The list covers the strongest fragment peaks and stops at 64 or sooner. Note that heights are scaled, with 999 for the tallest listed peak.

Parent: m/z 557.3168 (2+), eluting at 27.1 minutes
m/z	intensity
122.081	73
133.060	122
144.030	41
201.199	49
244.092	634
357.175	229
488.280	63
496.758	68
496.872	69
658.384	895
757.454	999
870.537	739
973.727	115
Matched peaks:
mz,ion
244.09,b2
357.18,b3
488.28,y4
658.38,y6
757.45,y7
870.54,y8
Top candidate: DQIVGLIAER (confidence 90%)
Chemical formula: C48H84N14O16; Monoisotopic mass: 1112.6190 Da; Precursor mass error: +0.1 ppm; Matched intensity: 87%; Backbone bonds with an ion: 4 of 9; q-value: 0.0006; Order taken from the database: D1-Q2, G5-L6, I7-R10

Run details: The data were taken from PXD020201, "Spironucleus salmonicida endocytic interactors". The sample material stems from Spironucleus salmonicida. Recorded for this sample: extract: native anti-HA co-immunoprecipitation eluate. Proteins were cut into peptides with trypsin. Mass spectrometer used: Orbitrap Fusion Lumos.